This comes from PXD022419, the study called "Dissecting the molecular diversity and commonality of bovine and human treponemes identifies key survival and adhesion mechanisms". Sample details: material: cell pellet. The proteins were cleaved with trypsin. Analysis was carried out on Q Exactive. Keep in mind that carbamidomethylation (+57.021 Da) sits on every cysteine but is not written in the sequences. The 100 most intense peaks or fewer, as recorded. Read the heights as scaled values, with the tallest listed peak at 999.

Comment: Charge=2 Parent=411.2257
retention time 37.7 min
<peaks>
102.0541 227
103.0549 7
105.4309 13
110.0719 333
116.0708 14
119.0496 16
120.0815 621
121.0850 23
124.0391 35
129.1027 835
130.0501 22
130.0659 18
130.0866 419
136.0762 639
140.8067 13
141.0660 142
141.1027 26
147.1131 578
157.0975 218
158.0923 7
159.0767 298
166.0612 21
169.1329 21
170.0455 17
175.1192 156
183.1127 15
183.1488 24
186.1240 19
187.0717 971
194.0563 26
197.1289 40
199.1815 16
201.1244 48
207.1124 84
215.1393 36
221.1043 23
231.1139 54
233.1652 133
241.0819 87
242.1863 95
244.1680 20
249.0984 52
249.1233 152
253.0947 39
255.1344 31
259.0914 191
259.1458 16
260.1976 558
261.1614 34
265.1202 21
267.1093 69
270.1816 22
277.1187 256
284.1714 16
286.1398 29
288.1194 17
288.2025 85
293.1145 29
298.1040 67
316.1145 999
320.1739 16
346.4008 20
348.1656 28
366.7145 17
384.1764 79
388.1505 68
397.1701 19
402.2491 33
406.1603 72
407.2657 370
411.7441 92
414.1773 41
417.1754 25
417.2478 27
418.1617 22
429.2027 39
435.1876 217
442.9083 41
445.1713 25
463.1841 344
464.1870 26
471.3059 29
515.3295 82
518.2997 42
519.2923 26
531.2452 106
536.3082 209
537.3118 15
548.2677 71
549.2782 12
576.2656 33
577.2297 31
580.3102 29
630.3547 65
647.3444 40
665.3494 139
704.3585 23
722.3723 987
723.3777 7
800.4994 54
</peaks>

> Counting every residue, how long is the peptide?
A total of 7 residues.

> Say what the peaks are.
147.1131 [y1+]; 260.1976 [y2+]; 407.2657 [y3+]; 536.3082 [y4+]; 665.3494 [y5+]; 722.3723 [y6+]; 157.0975 [b2+]; 286.1398 [b3+]; 130.0866 [y1-NH3+]; 242.1863 [y2-H2O+]; 518.2997 [y4-H2O+]; 647.3444 [y5-H2O+]; 704.3585 [y6-H2O+]; 397.1701 [b4-H2O+]; 129.1027 [a2+]; 159.0767 [GE-CO internal]; 187.0717 [GE internal]; 233.1652 [FL-CO internal]; 241.0819 [EE-H2O internal]; 249.1233 [EF-CO internal]; 259.0914 [EE internal]; 261.1614 [FL internal]; 277.1187 [EF internal]; 298.1040 [GEE-H2O internal]; 316.1145 [GEE internal]; 388.1505 [EEF-H2O internal]; 406.1603 [EEF internal]; 463.1841 [GEEF internal]; 102.0541 [E immonium]; 120.0815 [F immonium]; 121.0850 [F immonium isotope]; 464.1870 [GEEF internal isotope]; 537.3118 [y4+ isotope]; 723.3777 [y6+ isotope]

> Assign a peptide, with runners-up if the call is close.
VGEEFLK (secure, 99%)